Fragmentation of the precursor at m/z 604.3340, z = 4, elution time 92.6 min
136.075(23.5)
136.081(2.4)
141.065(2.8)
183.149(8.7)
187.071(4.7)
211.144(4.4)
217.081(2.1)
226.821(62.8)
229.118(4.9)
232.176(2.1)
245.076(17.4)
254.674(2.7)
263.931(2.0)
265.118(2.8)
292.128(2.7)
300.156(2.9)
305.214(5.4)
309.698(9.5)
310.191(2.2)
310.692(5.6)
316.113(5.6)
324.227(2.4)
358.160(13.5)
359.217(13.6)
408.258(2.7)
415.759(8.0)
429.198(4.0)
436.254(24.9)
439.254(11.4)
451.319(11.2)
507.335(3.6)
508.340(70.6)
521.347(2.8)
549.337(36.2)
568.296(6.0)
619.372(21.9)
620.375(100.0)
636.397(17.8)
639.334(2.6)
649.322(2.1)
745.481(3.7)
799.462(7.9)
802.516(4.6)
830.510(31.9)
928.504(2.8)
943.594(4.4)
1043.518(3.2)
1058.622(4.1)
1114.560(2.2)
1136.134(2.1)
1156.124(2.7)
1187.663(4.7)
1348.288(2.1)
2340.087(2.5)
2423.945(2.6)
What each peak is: 451.319 [y1], 508.340 [y2], 254.674 [y2^2], 636.397 [y3], 799.462 [y4], 928.504 [y5], 1114.560 [y7], 436.254 [b1], 549.337 [b2], 620.375 [b3], 830.510 [b5], 943.594 [b6], 1058.622 [b7], 1187.663 [b8], 619.372 [y3-17], 310.191 [y3-17^2], 408.258 [a1], 521.347 [a2], 802.516 [a5], 183.149 [internal-PI-28], 187.071 [internal-AD], 211.144 [internal-PI], 217.081 [internal-DE-28], 229.118 [internal-LD], 245.076 [internal-DE], 292.128 [internal-YQ], 300.156 [internal-IAD], 316.113 [internal-ADE], 324.227 [internal-PIL], 358.160 [internal-LDE], 429.198 [internal-DEIA], 439.254 [internal-PILD], 568.296 [internal-PILDE], 136.075 [imm(Y)], 305.214 [intact tag]
Possible peptides:
1. (tmtpro)-MIAPILDEIADEYQGK(tmtpro) - 0.99
Formula: C96[13C]14H178N20[15N]4O33S | Precursor error: +0.4 ppm | Intensity explained: 77% | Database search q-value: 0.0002 | Order not shown by the fragments: P4-I5, A10-D11

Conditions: For digestion, trypsin was used. Note that the instrument was Orbitrap Fusion Lumos.